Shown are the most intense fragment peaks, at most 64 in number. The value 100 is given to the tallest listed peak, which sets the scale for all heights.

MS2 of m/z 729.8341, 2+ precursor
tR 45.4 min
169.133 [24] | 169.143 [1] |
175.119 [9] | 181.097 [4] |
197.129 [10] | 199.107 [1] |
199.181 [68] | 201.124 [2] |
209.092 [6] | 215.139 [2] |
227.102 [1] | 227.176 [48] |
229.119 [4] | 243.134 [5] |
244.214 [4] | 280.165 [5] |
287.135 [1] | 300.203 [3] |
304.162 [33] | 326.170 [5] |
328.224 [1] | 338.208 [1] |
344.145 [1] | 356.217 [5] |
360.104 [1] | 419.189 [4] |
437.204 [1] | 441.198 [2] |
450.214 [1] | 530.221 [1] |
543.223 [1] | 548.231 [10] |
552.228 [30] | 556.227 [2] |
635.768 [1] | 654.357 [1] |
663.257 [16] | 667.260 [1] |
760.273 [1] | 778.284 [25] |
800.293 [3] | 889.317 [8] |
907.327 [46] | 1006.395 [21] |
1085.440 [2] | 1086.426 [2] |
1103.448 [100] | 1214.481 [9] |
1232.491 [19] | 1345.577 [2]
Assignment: LLEPVEDDEDER
Posterior probability: 0.99
Mods: none | Precursor error: +1.0 ppm | From protein: Filopodin, putative (EHI_080740, C4M9P2) | Location: 858-869 | Species: Entamoeba histolytica | Observed mass: 1457.654 Da | Residues whose order the peaks leave open: none
Ion assignments:
169.133 [24] (internal-PV-CO) | 169.143 [1] (n/a) |
175.119 [9] (y1) | 181.097 [4] (n/a) |
197.129 [10] (internal-PV) | 199.107 [1] (internal-EP-CO) |
199.181 [68] (a2) | 201.124 [2] (internal-VE-CO) |
209.092 [6] (internal-EP-H2O) | 215.139 [2] (internal-LE-CO) |
227.102 [1] (internal-EP) | 227.176 [48] (b2) |
229.119 [4] (internal-VE) | 243.134 [5] (internal-LE) |
244.214 [4] (n/a) | 280.165 [5] (n/a) |
287.135 [1] (y2-NH3) | 300.203 [3] (n/a) |
304.162 [33] (y2) | 326.170 [5] (internal-EPV) |
328.224 [1] (a3) | 338.208 [1] (b3-H2O) |
344.145 [1] (internal-VED) | 356.217 [5] (b3) |
360.104 [1] (internal-EDD) | 419.189 [4] (y3) |
437.204 [1] (n/a) | 441.198 [2] (internal-PVED) |
450.214 [1] (n/a) | 530.221 [1] (y4-H2O) |
543.223 [1] (y9-H2O(2+)) | 548.231 [10] (y4) |
552.228 [30] (y9(2+)) | 556.227 [2] (internal-PVEDD) |
635.768 [1] (n/a) | 654.357 [1] (n/a) |
663.257 [16] (y5) | 667.260 [1] (n/a) |
760.273 [1] (y6-H2O) | 778.284 [25] (y6) |
800.293 [3] (n/a) | 889.317 [8] (y7-H2O) |
907.327 [46] (y7) | 1006.395 [21] (y8) |
1085.440 [2] (y9-H2O) | 1086.426 [2] (y9-NH3) |
1103.448 [100] (y9) | 1214.481 [9] (y10-H2O) |
1232.491 [19] (y10) | 1345.577 [2] (y11)

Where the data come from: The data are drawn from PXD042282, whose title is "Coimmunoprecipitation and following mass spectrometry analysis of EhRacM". Species of origin: Entamoeba histolytica HM-1:IMSS. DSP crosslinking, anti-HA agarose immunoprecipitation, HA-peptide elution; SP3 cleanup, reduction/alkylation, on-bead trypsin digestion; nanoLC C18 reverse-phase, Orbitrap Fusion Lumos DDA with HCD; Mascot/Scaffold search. Recorded for this sample: strain: HM-1:IMSS; material: trophozoites; genotype: HA-EhRacM overexpression; treatment: DSP crosslinking; medium: BIS medium; extract: anti-HA co-immunoprecipitation eluate. Enzyme used for proteolysis: trypsin. Instrument | Orbitrap Fusion Lumos.